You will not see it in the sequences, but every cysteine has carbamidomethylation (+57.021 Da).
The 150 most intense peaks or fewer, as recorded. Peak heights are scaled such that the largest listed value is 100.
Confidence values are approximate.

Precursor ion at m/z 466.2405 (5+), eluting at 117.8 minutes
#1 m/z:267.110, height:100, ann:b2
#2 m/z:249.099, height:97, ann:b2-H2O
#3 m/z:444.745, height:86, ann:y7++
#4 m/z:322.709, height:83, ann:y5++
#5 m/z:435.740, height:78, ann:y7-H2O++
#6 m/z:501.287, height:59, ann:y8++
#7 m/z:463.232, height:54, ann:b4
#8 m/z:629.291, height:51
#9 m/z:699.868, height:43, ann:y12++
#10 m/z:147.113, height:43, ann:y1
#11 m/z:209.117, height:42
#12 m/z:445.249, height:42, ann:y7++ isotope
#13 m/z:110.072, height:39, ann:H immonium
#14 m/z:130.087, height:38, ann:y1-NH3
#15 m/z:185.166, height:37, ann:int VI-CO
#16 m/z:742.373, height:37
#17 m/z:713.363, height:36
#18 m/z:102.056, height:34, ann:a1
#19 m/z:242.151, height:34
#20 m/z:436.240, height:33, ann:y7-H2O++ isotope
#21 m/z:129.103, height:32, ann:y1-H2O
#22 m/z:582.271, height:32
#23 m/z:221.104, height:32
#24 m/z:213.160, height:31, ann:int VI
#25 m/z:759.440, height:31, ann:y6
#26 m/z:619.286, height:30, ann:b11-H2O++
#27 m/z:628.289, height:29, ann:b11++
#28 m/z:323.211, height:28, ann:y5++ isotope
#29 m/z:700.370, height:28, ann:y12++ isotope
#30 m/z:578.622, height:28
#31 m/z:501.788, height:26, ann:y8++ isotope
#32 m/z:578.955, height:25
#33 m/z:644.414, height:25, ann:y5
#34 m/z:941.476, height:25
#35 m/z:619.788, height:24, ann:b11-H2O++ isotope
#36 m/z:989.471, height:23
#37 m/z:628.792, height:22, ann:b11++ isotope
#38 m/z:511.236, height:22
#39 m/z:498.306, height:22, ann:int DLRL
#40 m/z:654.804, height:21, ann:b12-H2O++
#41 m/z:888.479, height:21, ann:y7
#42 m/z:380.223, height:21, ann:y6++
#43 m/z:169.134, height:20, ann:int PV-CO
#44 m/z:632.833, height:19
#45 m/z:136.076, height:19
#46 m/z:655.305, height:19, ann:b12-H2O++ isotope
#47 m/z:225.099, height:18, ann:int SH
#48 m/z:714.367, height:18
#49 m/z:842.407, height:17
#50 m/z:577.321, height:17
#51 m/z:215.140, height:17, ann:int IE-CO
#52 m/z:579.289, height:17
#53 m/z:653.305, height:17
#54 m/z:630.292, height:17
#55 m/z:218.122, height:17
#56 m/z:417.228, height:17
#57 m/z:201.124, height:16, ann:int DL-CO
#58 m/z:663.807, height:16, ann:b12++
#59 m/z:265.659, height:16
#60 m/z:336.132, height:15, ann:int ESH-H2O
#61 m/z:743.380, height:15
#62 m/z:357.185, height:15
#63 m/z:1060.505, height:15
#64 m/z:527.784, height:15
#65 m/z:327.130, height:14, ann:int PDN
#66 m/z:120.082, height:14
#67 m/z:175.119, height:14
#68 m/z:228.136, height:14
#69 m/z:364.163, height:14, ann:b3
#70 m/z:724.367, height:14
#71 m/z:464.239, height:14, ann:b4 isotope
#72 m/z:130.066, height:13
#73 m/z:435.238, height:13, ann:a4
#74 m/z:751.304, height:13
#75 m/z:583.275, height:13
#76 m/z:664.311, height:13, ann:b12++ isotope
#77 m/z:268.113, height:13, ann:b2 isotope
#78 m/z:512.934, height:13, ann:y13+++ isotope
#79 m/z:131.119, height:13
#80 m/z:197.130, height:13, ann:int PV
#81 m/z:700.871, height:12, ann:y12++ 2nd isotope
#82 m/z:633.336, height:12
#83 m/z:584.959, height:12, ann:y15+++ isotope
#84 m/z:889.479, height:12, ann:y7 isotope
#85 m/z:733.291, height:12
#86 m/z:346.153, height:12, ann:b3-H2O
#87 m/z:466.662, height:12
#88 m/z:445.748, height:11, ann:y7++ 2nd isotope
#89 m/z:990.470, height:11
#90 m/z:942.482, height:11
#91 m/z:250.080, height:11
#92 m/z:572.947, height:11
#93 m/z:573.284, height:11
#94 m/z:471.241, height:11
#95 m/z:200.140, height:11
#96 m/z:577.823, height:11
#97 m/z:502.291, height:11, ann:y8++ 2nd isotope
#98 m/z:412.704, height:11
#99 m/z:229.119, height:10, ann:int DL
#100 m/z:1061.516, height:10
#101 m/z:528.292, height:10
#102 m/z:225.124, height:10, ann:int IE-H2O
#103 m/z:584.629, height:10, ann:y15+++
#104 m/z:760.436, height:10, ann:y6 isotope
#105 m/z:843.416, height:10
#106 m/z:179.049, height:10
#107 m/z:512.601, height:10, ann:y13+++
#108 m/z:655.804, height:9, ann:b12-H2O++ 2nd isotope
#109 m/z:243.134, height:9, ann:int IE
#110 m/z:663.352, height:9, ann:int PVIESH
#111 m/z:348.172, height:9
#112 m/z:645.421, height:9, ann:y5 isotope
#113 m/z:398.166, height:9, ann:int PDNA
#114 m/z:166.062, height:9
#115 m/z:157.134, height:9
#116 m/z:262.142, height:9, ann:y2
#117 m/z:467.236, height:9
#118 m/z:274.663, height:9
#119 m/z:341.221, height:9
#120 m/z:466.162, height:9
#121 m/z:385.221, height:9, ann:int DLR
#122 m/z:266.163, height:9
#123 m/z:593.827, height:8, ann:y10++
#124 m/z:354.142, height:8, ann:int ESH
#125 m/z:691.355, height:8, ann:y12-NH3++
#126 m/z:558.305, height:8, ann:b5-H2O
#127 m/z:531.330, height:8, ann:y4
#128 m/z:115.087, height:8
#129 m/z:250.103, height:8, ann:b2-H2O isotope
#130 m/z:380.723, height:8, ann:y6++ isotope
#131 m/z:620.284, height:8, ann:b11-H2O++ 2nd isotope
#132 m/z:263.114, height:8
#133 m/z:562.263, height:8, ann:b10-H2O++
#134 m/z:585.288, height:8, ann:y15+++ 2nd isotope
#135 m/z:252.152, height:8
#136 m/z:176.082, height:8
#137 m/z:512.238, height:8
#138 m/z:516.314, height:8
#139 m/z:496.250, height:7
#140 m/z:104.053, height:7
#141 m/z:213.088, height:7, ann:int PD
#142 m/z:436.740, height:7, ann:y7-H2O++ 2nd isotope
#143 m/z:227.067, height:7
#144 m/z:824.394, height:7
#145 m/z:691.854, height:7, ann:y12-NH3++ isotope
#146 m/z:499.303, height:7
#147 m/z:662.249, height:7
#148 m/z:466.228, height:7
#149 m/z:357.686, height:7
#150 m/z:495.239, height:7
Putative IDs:
#1 EHPVIESHPDNALEDLRLDK (confidence 0.99)
Mods: none
Elemental formula: C100H159N29O35
Error: +4.6 ppm
Protein match: NEDD8-activating enzyme E1 regulatory subunit (NAE1, Q13564)
Location: 168-187
Protein's organism: Homo sapiens

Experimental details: The biological material was derived from Homo sapiens. Conditions of this sample: material: colorectal tissue, microdissected cells (FFPE); clinical group: adenoma. Peptides were produced with trypsin as the protease. The fragments were produced by HCD.